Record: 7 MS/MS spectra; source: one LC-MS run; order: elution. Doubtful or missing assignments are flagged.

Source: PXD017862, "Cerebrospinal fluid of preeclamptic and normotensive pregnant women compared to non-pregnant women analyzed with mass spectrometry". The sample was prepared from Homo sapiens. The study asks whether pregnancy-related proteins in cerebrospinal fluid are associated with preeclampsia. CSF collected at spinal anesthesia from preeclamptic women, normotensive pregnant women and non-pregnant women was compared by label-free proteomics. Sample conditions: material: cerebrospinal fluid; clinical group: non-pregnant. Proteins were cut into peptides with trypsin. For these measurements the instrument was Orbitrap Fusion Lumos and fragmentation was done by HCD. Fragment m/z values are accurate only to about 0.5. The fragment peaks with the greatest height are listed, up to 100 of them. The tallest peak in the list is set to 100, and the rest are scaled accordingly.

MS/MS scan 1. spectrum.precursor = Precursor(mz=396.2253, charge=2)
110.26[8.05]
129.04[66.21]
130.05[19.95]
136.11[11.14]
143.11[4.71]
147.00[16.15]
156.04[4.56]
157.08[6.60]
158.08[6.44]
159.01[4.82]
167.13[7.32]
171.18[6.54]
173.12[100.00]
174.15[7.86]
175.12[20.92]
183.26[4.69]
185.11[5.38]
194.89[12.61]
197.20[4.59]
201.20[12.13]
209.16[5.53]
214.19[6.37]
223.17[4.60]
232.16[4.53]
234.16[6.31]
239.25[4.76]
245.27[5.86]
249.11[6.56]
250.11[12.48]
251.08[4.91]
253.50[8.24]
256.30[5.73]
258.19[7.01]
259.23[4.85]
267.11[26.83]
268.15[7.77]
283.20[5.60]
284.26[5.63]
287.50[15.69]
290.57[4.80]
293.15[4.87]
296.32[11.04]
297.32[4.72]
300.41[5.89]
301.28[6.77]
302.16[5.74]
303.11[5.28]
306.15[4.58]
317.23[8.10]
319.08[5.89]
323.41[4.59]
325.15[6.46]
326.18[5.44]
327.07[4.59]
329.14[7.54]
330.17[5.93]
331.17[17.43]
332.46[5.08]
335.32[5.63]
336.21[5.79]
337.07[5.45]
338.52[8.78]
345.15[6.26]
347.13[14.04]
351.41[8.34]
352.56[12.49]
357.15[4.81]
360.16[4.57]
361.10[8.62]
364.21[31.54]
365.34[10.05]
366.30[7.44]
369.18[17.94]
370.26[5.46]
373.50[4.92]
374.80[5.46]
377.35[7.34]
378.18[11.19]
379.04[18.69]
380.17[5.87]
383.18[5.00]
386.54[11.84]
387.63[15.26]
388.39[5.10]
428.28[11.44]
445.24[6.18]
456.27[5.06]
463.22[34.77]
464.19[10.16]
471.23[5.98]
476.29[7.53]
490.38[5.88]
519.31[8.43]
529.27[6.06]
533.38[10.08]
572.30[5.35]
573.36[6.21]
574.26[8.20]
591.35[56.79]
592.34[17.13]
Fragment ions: 147.00 -> y1 | 250.11 -> y2 | 364.21 -> y3 | 463.22 -> y4 | 591.35 -> y5 | 296.32 -> y5(2+) | 201.20 -> b2 | 329.14 -> b3 | 428.28 -> b4 | 129.04 -> y1-H2O | 347.13 -> y3-NH3 | 574.26 -> y5-NH3 | 173.12 -> a2 | 365.34 -> y3+i | 464.19 -> y4+i | 592.34 -> y5+i
Assignment: SLKVNCK
Match confidence: secure, 99%
Monoisotopic mass: 790.4371 Da; Error: -1.3 ppm; Explained intensity: 40%; Source protein: Inter-alpha-trypsin inhibitor heavy chain H1 (ITIH1, P19827); Neutral mass: 790.436 Da; Order taken from the database: S1-L2

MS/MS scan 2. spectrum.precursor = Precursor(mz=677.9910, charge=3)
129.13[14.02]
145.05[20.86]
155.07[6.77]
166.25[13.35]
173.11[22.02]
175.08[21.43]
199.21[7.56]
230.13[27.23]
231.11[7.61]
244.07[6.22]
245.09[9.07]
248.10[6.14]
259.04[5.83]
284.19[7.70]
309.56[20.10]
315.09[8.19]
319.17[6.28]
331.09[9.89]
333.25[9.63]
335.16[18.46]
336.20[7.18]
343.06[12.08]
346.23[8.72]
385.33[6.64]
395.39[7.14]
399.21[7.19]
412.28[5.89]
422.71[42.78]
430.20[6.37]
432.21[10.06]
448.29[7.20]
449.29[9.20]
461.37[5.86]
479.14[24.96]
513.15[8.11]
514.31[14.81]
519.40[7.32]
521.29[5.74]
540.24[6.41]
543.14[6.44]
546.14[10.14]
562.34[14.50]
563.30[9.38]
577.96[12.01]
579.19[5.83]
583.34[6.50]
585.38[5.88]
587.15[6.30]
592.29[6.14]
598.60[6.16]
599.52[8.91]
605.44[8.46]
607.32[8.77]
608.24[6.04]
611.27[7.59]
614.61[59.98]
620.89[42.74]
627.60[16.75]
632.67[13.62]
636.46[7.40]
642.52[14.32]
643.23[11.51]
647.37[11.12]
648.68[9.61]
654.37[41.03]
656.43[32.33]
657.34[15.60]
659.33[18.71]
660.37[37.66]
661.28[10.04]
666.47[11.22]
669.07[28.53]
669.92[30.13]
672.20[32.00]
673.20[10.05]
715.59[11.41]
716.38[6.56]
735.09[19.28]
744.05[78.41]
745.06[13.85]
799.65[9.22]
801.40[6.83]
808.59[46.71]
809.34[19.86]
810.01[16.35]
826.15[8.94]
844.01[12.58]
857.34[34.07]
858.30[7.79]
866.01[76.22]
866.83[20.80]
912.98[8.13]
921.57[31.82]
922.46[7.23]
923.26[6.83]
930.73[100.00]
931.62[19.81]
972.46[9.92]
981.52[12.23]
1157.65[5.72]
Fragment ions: 175.08 -> y1 | 331.09 -> y2 | 166.25 -> y2(2+) | 422.71 -> y7(2+) | 607.32 -> y10(2+) | 715.59 -> y12(2+) | 744.05 -> y13(2+) | 808.59 -> y14(2+) | 866.01 -> y15(2+) | 577.96 -> y15(3+) | 930.73 -> y16(2+) | 620.89 -> y16(3+) | 654.37 -> y17(3+) | 173.11 -> b2 | 546.14 -> b5 | 643.23 -> b12(2+) | 155.07 -> b2-H2O | 284.19 -> b3-H2O | 801.40 -> b8-H2O | 145.05 -> a2
Assignment: ATEDEGSEQKIPEATN(deam)RR
Match confidence: probable, 95%
Monoisotopic mass: 2030.9505 Da; Error: +0.3 ppm; Explained intensity: 36%; Source protein: Antithrombin-III (SERPINC1, P01008); Neutral mass: 2030.951 Da; Order taken from the database: S7-E8, Q9-I11, E13-N16

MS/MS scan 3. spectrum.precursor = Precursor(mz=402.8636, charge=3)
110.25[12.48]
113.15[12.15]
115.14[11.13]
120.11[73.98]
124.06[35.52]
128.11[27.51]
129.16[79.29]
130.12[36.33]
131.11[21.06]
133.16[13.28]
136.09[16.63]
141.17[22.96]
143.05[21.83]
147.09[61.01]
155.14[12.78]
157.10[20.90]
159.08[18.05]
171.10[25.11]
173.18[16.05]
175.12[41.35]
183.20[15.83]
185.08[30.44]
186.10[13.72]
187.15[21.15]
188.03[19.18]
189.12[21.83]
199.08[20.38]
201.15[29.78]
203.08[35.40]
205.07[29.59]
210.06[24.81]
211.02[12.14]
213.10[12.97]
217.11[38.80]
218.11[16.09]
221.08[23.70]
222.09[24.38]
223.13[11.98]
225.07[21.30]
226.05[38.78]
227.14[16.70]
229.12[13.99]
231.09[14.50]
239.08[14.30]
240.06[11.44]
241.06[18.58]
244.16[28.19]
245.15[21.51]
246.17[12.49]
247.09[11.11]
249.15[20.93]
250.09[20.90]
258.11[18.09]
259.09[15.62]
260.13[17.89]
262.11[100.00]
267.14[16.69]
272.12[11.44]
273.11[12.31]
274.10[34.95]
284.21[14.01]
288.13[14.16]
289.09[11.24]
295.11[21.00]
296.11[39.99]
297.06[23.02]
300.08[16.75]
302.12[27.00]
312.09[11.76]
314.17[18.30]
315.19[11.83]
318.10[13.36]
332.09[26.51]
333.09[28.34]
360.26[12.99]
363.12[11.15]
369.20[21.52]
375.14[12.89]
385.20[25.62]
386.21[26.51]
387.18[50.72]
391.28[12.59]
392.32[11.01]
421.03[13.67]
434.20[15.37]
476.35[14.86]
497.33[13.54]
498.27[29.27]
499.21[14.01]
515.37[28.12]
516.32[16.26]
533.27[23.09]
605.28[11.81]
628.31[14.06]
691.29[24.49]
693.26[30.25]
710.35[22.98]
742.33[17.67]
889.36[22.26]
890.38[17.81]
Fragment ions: 147.09 -> y1 | 387.18 -> y3 | 515.37 -> y4 | 628.31 -> y5 | 742.33 -> y6 | 889.36 -> y7 | 171.10 -> b2 | 318.10 -> b3 | 129.16 -> y1-H2O | 110.25 -> Imm-H | 120.11 -> Imm-F
Assignment: LGM(ox)FNIQHCK
Match confidence: secure, 99%
Monoisotopic mass: 1205.5685 Da; Error: +0.4 ppm; Explained intensity: 18%; Source protein: Alpha-1-antitrypsin (SERPINA1, P01009); Neutral mass: 1205.569 Da; Order taken from the database: L1-G2, H8-C9

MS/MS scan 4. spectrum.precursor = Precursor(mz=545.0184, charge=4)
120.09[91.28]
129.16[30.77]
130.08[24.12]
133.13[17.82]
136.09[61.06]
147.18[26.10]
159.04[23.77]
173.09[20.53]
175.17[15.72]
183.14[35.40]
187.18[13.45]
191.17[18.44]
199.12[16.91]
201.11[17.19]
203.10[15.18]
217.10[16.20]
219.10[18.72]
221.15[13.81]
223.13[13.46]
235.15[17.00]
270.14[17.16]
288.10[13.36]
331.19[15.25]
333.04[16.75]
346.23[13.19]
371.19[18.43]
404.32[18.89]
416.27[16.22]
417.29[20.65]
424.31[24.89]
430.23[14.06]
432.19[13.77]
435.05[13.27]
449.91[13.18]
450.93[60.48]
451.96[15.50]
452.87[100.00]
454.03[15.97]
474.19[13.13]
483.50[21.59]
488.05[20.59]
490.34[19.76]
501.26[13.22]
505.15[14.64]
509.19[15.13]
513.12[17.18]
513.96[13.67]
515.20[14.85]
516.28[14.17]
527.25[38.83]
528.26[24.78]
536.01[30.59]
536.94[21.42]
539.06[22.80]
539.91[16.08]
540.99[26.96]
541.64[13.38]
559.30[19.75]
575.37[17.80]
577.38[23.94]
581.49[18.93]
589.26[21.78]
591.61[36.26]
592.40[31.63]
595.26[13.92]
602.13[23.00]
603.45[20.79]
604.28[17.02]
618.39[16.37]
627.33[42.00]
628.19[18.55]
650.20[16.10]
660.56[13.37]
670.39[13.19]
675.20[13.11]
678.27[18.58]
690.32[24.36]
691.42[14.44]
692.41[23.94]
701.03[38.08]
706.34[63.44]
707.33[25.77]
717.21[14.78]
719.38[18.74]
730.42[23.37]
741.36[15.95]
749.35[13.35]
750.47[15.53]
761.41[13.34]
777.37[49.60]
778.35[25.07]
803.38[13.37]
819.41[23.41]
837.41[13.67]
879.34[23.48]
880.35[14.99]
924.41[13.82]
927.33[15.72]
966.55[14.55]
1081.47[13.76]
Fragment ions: 147.18 -> y1 | 346.23 -> y3 | 417.29 -> y4 | 575.37 -> y6 | 690.32 -> y7 | 819.41 -> y8 | 966.55 -> y9 | 1081.47 -> y10 | 591.61 -> y11(2+) | 627.33 -> y12(2+) | 701.03 -> y13(2+) | 270.14 -> b2 | 490.34 -> b4 | 577.38 -> b5 | 706.34 -> b6 | 777.37 -> b7 | 924.41 -> b8 | 559.30 -> b5-H2O | 129.16 -> a1 or y1-H2O | 120.09 -> Imm-F | 136.09 -> Imm-Y | 691.42 -> y7+i | 707.33 -> b6+i | 778.35 -> b7+i
Assignment: RLYGSEAFATDFQ(deam)DSAAAKK
Match confidence: secure, 98%
Monoisotopic mass: 2176.0437 Da; Error: +0.4 ppm; Explained intensity: 33%; Source protein: Alpha-1-antichymotrypsin (SERPINA3, P01011); Neutral mass: 2176.044 Da; Order taken from the database: R1-L2, Y3-G4, S15-A16, A18-K19

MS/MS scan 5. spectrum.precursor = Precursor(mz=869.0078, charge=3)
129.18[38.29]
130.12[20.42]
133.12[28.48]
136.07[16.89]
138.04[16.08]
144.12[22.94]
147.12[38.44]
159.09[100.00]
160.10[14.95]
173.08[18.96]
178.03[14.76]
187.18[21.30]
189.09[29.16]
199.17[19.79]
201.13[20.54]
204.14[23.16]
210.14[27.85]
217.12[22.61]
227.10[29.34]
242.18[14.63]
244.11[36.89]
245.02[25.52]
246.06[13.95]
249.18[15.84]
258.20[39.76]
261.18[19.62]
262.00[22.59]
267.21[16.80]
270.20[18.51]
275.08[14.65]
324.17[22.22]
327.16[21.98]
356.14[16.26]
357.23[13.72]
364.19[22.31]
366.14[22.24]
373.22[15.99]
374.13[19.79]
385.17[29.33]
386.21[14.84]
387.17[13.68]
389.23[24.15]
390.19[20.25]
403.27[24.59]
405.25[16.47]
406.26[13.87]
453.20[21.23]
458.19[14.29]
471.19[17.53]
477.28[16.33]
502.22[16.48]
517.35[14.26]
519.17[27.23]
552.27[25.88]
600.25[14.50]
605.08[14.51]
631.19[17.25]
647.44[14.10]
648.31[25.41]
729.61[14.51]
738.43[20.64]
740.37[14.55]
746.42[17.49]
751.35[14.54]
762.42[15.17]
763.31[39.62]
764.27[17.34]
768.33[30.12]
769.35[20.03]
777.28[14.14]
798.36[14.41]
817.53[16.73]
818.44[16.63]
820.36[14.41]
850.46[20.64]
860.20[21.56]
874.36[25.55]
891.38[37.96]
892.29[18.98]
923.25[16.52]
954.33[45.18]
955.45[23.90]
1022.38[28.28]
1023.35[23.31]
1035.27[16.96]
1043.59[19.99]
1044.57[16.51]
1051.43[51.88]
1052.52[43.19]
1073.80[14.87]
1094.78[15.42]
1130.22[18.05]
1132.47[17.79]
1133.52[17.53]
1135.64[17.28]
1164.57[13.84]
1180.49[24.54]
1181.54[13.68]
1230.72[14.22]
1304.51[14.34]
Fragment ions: 147.12 -> y1 | 275.08 -> y2 | 390.19 -> y3 | 519.17 -> y4 | 648.31 -> y5 | 763.31 -> y6 | 891.38 -> y7 | 217.12 -> b2 | 403.27 -> b3 | 502.22 -> b4 | 768.33 -> b6 | 954.33 -> b7 | 129.18 -> y1-H2O | 373.22 -> y3-NH3 | 874.36 -> y7-NH3 | 189.09 -> a2 | 740.37 -> a6 | 385.17 -> b3-H2O or b6(2+) | 777.28 -> y12(2+) or b12(2+) | 1051.43 -> y8 or b8 | 1180.49 -> y9 or b9 | 159.09 -> Imm-W | 764.27 -> y6+i | 892.29 -> y7+i | 955.45 -> b7+i
Assignment: DTWVEHWPEEDEC(cam)QDEEN(deam)QK as its M+1 isotope
Match confidence: probable, 85%
Monoisotopic mass: 2603.0031 Da; Explained intensity: 34%; Source protein: Complement C3 (C3, P01024); Neutral mass: 2604.002 Da (M+1 peak); Order taken from the database: D1-T2, E5-H6, P8-C13

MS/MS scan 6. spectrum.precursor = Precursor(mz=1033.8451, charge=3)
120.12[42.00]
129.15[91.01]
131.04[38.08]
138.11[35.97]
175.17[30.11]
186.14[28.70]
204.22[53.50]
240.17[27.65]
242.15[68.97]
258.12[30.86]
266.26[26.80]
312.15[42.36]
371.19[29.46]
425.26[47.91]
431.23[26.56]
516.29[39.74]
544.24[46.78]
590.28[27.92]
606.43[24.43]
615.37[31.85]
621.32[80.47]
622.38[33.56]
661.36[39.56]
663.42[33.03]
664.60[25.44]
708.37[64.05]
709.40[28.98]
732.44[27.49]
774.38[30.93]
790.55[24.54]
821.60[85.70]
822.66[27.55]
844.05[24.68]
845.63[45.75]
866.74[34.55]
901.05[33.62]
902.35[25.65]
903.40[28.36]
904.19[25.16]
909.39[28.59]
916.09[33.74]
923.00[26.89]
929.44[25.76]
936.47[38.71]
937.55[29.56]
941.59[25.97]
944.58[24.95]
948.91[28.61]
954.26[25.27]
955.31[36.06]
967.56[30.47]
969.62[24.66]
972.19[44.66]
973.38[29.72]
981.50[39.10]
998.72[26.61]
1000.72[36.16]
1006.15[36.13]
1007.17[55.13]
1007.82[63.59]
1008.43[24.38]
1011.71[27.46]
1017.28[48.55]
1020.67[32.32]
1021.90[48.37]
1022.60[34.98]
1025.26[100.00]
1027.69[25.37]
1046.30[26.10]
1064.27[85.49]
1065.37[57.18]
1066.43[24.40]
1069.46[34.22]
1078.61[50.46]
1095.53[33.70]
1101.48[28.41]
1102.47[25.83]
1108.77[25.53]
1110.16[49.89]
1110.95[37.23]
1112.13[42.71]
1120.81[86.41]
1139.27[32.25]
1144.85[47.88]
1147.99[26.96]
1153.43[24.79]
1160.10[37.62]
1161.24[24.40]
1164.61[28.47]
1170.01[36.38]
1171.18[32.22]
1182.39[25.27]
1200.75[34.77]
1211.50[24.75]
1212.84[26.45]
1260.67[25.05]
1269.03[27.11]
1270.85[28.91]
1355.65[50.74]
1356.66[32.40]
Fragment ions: 175.17 -> y1 | 312.15 -> y2 | 425.26 -> y3 | 621.32 -> y5 | 708.37 -> y6 | 821.60 -> y7 | 936.47 -> y8 | 1211.50 -> y10 | 606.43 -> y10(2+) | 1355.65 -> y12 | 1007.82 -> y18(2+) | 1064.27 -> y19(2+) | 1120.81 -> y20(2+) | 1270.85 -> y22(2+) | 242.15 -> b2 | 371.19 -> b3 | 901.05 -> b16(2+) | 944.58 -> b17(2+) | 1027.69 -> parent-H2O(3+) | 120.12 -> Imm-F | 622.38 -> y5+i | 709.40 -> y6+i | 822.66 -> y7+i | 937.55 -> y8+i | 1356.66 -> y12+i
Assignment: LQETSNWLLSQQ(deam)QADGSFQDLSPVIHR as its M+1 isotope
Match confidence: uncertain, 45%
Other candidates: LQETSNWLLSQ(deam)QQADGSFQDLSPVIHR as its M+1 isotope - uncertain, 40%
Source protein: Complement C4-B (C4B, P0C0L5); Neutral mass: 3098.513 Da (M+1 peak)

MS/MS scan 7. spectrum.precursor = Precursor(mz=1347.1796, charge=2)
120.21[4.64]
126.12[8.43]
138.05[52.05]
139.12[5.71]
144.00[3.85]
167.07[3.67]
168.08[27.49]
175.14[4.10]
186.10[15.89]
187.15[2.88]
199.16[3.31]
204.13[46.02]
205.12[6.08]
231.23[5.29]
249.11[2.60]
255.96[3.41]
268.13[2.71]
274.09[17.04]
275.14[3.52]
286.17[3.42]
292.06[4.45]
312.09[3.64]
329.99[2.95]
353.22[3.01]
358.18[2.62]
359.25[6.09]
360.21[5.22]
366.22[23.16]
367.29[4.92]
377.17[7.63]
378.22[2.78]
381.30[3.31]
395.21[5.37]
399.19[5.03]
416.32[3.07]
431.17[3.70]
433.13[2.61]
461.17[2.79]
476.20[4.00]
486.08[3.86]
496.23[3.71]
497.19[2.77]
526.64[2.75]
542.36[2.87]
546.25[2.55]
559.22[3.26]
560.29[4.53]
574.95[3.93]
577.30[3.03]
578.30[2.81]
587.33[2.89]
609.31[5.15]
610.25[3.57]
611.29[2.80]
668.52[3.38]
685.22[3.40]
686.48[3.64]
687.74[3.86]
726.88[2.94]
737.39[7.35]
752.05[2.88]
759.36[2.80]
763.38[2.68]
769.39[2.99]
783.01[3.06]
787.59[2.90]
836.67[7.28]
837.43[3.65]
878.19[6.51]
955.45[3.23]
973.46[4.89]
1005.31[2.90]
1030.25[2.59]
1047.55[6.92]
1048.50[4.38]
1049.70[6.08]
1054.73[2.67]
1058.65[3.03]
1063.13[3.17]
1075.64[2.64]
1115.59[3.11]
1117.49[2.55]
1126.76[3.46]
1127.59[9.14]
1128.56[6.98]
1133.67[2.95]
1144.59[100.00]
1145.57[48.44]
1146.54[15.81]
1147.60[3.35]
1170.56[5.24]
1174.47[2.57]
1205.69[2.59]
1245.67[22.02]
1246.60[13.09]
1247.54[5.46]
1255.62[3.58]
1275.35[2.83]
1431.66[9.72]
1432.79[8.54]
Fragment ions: 175.14 -> y1 | 395.21 -> y3 | 496.23 -> y4 | 609.31 -> y5 | 737.39 -> y6 | 1047.55 -> y9 | 1144.59 -> y10 | 1245.67 -> y11 | 249.11 -> b2 | 476.20 -> b4 | 577.30 -> b5 | 1133.67 -> b11 | 1127.59 -> y10-NH3 | 359.25 -> b3-H2O | 559.22 -> b5-H2O | 560.29 -> b5-NH3 | 1115.59 -> b11-H2O | 1431.66 -> y12 or b13-NH3 | 1048.50 -> y9+i | 1128.56 -> y10-NH3+i | 1145.57 -> y10+i | 1246.60 -> y11+i
Assignment: FTQVTPTSLSAQ(deam)WTPPNVQLTGYR
Match confidence: uncertain, 40%
Other candidates: FTQVTPTSLSAQWTPPN(deam)VQLTGYR - outside chance, 35%; FTQVTPTSLSAQWTPPNVQLTGYR as its M+1 isotope - outside chance, 10%; FTQVTPTSLSAQWTPPNVQ(deam)LTGYR - outside chance, 5%
Source protein: Fibronectin (FN1, P02751); Neutral mass: 2692.345 Da